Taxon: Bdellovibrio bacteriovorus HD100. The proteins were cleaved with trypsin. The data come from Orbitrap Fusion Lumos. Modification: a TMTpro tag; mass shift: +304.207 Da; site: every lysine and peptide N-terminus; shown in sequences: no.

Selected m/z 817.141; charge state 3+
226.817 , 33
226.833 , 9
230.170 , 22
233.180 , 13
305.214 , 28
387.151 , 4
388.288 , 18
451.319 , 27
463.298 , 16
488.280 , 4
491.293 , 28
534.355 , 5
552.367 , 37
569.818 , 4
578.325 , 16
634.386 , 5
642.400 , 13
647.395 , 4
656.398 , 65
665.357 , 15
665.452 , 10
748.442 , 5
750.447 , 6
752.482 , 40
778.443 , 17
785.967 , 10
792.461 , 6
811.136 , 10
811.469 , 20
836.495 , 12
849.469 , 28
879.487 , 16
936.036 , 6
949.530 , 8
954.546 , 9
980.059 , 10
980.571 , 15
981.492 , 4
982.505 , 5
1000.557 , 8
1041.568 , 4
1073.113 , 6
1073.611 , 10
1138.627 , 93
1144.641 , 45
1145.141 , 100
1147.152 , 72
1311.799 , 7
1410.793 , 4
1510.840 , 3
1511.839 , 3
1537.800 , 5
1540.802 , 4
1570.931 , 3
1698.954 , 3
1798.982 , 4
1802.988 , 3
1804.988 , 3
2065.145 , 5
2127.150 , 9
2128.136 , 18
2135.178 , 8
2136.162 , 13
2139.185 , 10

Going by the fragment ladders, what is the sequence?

With m/z 817.141 and charge 3+, the precursor has a neutral mass of 2448.401 Da.

For the y series, read from the C-terminus and start from water plus a proton (19.018):
y1 451.319: +432.301 = K(+304.21)
y2 552.367: +101.048 = T
y3 665.452: +113.085 = L/I
y4 752.482: +87.030 = S
y6 954.546: +202.064 = tentatively A + M, or C + V, or D + S, order unknown
y7 1041.568: +87.022 = S
y8 1138.627: +97.059 = P
y9 1570.931: +432.304 = K(+304.21)
Intact peptide (MH+) less the final y ion: 878.48 = a gap of unknown composition

b series, N-terminal residue first, counted from a proton (1.007):
b1 491.293: +490.286 = W with the terminal +304.21
b2 578.325: +87.032 = S
b3 665.357: +87.032 = S
b4 778.443: +113.086 = L/I
b5 879.487: +101.044 = T
b6 1311.799: +432.312 = K(+304.21)

So far the sequence reads WSSLTKPS[gap 202.064]SLTK, with masses in place of the unread parts. L = Leu or Ile.

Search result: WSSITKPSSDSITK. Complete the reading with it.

Gap 202.064 -> SD (202.059)
Calculated mass 2448.405 Da; observed 2448.401 Da.

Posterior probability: 99%
Matched peaks: 305.21 -> whole tag; 387.15 -> internal PSSD; 451.32 -> y1; 463.30 -> a1; 491.29 -> b1; 534.36 -> y2-18; 552.37 -> y2; 569.82 -> y8^2; 578.33 -> b2; 647.40 -> b6-18^2; 656.40 -> b6^2; 665.36 -> b3; 665.45 -> y3; 748.44 -> b8^2; 750.45 -> a4; 752.48 -> y4; 778.44 -> b4; 785.97 -> y9^2; 811.14 -> parent-18^3; 811.47 -> parent-17^3; 836.50 -> y10^2; 849.47 -> b10^2; 879.49 -> b5; 949.53 -> b12^2; 954.55 -> y6; 980.06 -> y13^2; 1041.57 -> y7; 1138.63 -> y8; 1311.80 -> b6; 1570.93 -> y9